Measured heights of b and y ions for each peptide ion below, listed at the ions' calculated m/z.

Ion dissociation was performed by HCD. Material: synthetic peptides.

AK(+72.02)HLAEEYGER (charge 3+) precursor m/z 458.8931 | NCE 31
175.119	95	y1
181.095	7	y3++
205.113	1	b3++
261.655	9	b4++
262.627	11	y4++
272.160	13	b2
297.174	11	b5++
304.162	13	y2
327.148	4	y5++
361.183	100	y3
361.695	5	b6++
409.219	39	b3
426.217	4	b7++
522.303	19	b4
524.246	45	y4
593.341	15	b5
653.289	11	y5
722.383	14	b6
782.332	8	y6
851.426	8	b7
853.369	1	y7

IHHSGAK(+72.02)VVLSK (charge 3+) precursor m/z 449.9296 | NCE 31
126.079	2	b2++
147.113	100	y1
194.608	1	b3++
234.145	78	y2
251.150	25	b2
266.635	10	b5++
302.154	13	b6++
347.229	51	y3
373.245	8	y6++
388.209	31	b3
402.212	70	b7++
408.763	9	y7++
437.274	2	y8++
446.297	61	y4
451.746	32	b8++
475.241	2	b4
501.280	16	b9++
532.263	5	b5
545.366	60	y5
549.319	18	y10++
603.300	20	b6
617.849	23	y11++
745.482	17	y6
803.416	13	b7
816.519	1	y7
873.540	3	y8
902.484	11	b8
1001.553	2	b9
1097.631	2	y10

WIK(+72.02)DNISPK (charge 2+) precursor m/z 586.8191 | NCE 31
147.113	26	y1
244.166	52	y2
300.171	15	b2
308.160	1	b4++
331.198	87	y3
337.179	1	y6++
365.182	1	b5++
437.237	9	y7++
493.779	6	y8++
500.287	9	b3
558.325	13	y5
615.314	5	b4
673.352	23	y6
729.357	1	b5
842.441	2	b6
873.468	100	y7
929.473	2	b7
986.552	24	y8

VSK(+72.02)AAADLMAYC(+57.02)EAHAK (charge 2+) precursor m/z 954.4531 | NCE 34
147.113	30	y1
187.108	15	b2
218.150	69	y2
355.209	100	y3
387.224	67	b3
426.246	67	y4
458.261	42	b4
529.298	20	b5
555.289	36	y5
828.446	17	b8
904.919	15	y16++

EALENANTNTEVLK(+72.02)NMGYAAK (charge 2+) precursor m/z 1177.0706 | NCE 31
147.113	15	y1
201.087	45	b2
218.150	31	y2
289.187	60	y3
314.171	24	b3
443.214	14	b4
452.250	20	y4
509.272	67	y5
557.257	9	b5
628.294	28	b6
640.312	45	y6
742.337	4	b7
754.355	100	y7
843.384	10	b8
954.471	76	y8
955.967	2	y17++
957.427	3	b9
1020.489	3	y18++
1058.475	6	b10
1067.555	64	y9
1077.031	3	y19++
1166.624	43	y10
1187.517	4	b11
1286.586	6	b12
1295.666	24	y11
1396.714	23	y12
1399.670	6	b13
1510.757	31	y13
1599.786	1	b14
1611.805	20	y14
1725.848	29	y15
1796.885	12	y16
1910.928	6	y17

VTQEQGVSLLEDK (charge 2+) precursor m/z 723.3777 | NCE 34
147.113	25	y1
201.123	30	b2
262.140	52	y2
329.182	13	b3
391.182	32	y3
458.225	11	b4
504.266	49	y4
586.283	2	b5
617.350	20	y5
643.305	6	b6
704.383	84	y6
742.373	3	b7
803.451	18	y7
860.472	100	y8
988.531	43	y9
1117.573	76	y10
1245.632	18	y11
1346.680	8	y12

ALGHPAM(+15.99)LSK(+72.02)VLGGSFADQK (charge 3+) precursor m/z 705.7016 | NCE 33
147.113	21	y1
185.128	8	b2
242.150	12	b3
275.171	18	y2
379.209	13	b4
461.235	9	y4
547.787	12	b10++
608.304	9	y5
694.334	8	b7
695.336	11	y6
752.357	27	y7
807.418	19	b8
809.379	100	y8
894.450	16	b9
922.463	54	y9
1021.531	23	y10
1022.530	10	y19++
1094.566	22	b10
1193.635	21	b11

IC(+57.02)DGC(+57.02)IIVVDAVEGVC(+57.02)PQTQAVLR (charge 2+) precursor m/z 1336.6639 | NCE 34
175.119	75	y1
274.122	32	b2
288.203	21	y2
389.149	21	b3
446.170	24	b4
458.309	21	y4
606.201	38	b5
719.285	40	b6
912.526	71	y8
1072.557	94	y9
1228.647	75	y11
1357.689	100	y12
1456.758	29	y13
1527.795	80	y14
1642.822	67	y15
1741.890	55	y16
1840.959	21	y17